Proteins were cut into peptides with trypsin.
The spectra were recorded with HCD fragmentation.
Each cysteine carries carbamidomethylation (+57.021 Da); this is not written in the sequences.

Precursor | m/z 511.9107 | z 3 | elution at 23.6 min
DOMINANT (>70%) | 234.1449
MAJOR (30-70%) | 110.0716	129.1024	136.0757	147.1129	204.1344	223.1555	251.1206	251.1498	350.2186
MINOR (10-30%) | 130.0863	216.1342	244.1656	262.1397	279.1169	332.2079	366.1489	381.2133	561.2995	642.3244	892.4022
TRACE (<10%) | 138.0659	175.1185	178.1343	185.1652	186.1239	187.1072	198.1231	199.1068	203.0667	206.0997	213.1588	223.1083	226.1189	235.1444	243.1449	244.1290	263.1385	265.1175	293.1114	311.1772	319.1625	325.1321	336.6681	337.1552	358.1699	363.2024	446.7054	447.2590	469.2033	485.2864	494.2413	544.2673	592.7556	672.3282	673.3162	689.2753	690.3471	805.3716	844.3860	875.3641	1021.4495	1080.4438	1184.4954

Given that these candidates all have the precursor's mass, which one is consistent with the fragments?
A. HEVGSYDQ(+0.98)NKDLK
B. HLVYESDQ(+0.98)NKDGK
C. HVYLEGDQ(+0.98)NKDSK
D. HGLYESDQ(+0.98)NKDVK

B (HLVYESDQ(+0.98)NKDGK). Matched b and y ions per candidate: 2 for A, 16 for B, 6 for C and 1 for D.

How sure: 95%
Fragment matches:
ion	m/z
imm H	110.0716
y1-H2O	129.1024
y1-NH3	130.0863
imm Y	136.0757
y1	147.1129
int. LV-CO	185.1652
y2-H2O	186.1239
y2-NH3	187.1072
int. SD	203.0667
y2	204.1344
int. LV	213.1588
int. KD-CO	216.1342
a2	223.1555
int. VY-CO	235.1444
int. NK	243.1449
int. KD	244.1290
b2	251.1498
int. VY	263.1385
int. YE-CO	265.1175
int. YE	293.1114
y3	319.1625
b3-H2O	332.2079
y6-H2O(2+)	336.6681
b3	350.2186
int. NKD	358.1699
y8(2+)	446.7054
y4	447.2590
y5-NH3	544.2673
y5	561.2995
y10(2+)	592.7556
b5	642.3244
y6-H2O	672.3282
y6-NH3	673.3162
y6	690.3471
y7	805.3716
b7	844.3860
y8-NH3	875.3641
y8	892.4022
y9	1021.4495
y10	1184.4954